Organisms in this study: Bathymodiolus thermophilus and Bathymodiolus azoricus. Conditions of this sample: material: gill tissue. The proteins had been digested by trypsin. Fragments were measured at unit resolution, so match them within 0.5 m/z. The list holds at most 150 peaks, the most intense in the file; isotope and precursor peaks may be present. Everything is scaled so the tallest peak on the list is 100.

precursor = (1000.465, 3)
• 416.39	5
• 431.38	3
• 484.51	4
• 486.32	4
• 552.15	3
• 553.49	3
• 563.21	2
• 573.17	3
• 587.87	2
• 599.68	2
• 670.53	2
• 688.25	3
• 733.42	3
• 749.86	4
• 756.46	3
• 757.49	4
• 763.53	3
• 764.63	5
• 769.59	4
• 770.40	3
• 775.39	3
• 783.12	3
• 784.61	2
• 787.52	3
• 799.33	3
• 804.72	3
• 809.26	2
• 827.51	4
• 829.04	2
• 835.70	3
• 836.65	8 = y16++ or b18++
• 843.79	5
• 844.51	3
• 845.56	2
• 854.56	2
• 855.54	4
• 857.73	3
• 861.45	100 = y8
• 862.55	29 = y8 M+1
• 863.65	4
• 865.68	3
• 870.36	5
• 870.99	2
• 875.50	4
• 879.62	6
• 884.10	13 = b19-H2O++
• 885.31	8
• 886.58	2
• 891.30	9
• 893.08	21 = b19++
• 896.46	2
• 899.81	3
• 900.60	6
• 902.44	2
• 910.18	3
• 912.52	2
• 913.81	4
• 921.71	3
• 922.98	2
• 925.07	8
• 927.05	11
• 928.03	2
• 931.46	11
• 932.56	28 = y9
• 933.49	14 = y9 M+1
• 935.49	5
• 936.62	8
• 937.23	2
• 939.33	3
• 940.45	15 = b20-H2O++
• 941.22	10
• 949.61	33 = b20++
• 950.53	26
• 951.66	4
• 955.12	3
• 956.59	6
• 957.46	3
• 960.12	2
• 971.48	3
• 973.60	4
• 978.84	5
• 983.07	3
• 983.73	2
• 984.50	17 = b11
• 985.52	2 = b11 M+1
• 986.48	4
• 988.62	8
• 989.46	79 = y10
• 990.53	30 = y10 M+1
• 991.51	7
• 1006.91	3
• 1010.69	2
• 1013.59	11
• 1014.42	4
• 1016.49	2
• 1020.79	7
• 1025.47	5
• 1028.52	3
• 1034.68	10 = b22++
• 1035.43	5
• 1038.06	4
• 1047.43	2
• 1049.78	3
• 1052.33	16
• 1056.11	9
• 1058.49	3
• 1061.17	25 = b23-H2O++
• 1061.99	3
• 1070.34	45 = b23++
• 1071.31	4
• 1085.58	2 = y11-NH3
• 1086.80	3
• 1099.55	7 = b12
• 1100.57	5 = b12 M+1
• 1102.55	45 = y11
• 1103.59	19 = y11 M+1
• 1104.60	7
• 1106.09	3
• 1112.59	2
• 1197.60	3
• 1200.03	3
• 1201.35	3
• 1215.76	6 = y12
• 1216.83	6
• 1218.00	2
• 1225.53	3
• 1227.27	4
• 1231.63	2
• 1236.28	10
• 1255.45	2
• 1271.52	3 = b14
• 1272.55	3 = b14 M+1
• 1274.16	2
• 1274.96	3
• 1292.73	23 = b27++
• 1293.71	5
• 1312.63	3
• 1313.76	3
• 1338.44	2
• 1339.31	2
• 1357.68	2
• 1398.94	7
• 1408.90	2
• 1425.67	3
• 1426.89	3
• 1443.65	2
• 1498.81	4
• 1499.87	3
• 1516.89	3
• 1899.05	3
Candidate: SGHSVSSAGDVN(+0.98)GDGLDDLIIGAPYANPDGK
Probability: 85%
Calculated mass: 2998.3792 Da
Bond coverage: 9 of 30
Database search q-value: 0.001